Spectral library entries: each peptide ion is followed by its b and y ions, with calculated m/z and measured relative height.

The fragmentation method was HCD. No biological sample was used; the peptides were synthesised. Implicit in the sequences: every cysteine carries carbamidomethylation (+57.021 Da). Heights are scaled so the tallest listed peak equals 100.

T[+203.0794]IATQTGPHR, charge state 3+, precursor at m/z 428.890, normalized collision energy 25
175.119|10 = y1
348.183|3 = y6^2+
398.707|12 = y7^2+
409.231|7 = y3
434.225|49 = y8^2+
466.252|20 = y4
490.767|6 = y9^2+
567.300|29 = y5
695.358|24 = y6
796.406|34 = y7
867.443|100 = y8

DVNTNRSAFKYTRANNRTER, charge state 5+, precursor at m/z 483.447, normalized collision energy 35
175.119|50 = y1
215.103|38 = b2
427.553|12 = y10^3+
470.252|25 = y11^3+
519.274|38 = y12^3+
542.278|100 = b14^3+
542.953|12 = y13^3+
571.964|38 = y14^3+

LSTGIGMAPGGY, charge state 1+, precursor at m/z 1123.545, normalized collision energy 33
182.081|4 = y1
201.123|2 = b2
239.103|4 = y2
296.124|7 = y3
359.193|10 = b4
393.177|100 = y4
464.214|28 = y5
472.277|2 = b5
660.339|2 = b7
731.376|2 = b8